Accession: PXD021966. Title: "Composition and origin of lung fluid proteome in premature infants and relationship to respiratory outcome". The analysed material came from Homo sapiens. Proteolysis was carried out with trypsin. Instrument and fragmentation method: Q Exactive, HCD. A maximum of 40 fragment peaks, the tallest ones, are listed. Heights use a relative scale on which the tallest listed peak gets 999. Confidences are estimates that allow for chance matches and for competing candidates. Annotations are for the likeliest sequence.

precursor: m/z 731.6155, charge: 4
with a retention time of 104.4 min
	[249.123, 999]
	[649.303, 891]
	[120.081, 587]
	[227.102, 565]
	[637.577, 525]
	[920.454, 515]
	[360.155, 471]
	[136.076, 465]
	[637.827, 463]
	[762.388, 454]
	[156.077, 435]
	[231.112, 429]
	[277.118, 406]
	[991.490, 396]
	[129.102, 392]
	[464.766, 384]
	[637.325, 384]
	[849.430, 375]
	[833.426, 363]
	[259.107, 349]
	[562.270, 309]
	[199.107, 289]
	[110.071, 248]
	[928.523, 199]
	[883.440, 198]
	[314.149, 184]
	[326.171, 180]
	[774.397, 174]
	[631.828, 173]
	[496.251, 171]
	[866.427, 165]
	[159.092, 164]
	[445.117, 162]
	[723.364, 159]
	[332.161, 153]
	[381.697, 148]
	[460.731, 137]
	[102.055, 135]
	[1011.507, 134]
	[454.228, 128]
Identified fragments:
156.077	y1
562.270	y4
649.303	y5
762.388	y6
381.697	y6^2
833.426	y7
920.454	y8
460.731	y8^2
991.490	y9
496.251	y9^2
631.828	y12^2
1011.507	y18^2
849.430	y23^3
637.325	y23^4
277.118	b2
259.107	b2-H2O
360.155	b3-H2O
102.055	a1
249.123	a2
199.107	internal TP
227.102	internal PE
326.171	internal PEV
332.161	internal MVT
454.228	internal PEVQ
110.071	imm(H)
120.081	imm(F)
136.076	imm(Y)
159.092	imm(W)
637.577	y23^4 M+1
637.827	y23^4 M+2
Rank 1: EFTPEVQASWQKMVTAVASALSSRYH
Confidence: 0.90
Next best: -
Modifications: none
Precursor error: -0.2 ppm
Protein's organism: Homo sapiens